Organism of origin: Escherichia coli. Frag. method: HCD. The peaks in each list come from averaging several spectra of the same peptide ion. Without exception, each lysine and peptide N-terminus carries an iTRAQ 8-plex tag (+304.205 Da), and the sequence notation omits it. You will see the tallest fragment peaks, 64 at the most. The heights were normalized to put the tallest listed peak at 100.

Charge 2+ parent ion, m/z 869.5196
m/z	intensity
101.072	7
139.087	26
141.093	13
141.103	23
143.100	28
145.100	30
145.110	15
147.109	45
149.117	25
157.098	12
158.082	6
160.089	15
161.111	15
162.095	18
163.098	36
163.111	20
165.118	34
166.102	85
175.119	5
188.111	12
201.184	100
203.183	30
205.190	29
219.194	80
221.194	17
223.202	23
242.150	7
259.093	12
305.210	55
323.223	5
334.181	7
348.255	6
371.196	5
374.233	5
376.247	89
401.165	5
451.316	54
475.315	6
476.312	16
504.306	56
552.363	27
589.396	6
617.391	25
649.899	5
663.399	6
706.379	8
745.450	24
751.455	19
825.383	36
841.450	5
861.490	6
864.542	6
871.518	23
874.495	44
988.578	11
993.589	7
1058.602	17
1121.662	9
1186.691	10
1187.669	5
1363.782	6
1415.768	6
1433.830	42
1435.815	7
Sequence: AQLQEIAQTK [99%]
Mods: only the fixed ones
Cleavages seen: 9 of 9
Protein match: Large ribosomal subunit protein uL11 (rplK, P0A7J7)
Location: 104-113
Taxon: Escherichia coli
Order taken from the database: none
Fragment matches:
101.072	7	Q immonium
139.087	26	?
141.093	13	?
141.103	23	?
143.100	28	?
145.100	30	?
145.110	15	?
147.109	45	?
149.117	25	?
157.098	12	?
158.082	6	?
160.089	15	?
161.111	15	?
162.095	18	?
163.098	36	?
163.111	20	?
165.118	34	?
166.102	85	?
175.119	5	?
188.111	12	?
201.184	100	?
203.183	30	?
205.190	29	?
219.194	80	?
221.194	17	?
223.202	23	?
242.150	7	?
259.093	12	?
305.210	55	cleaved tag
323.223	5	?
334.181	7	?
348.255	6	a1
371.196	5	internal-LQE
374.233	5	?
376.247	89	b1
401.165	5	?
451.316	54	y1
475.315	6	?
476.312	16	a2
504.306	56	b2
552.363	27	y2
589.396	6	a3
617.391	25	b3
649.899	5	?
663.399	6	y3-NH3
706.379	8	?
745.450	24	b4
751.455	19	y4
825.383	36	?
841.450	5	?
861.490	6	?
864.542	6	y5
871.518	23	?
874.495	44	b5
988.578	11	?
993.589	7	y6
1058.602	17	b7
1121.662	9	y7
1186.691	10	b8
1187.669	5	?
1363.782	6	?
1415.768	6	?
1433.830	42	?
1435.815	7	?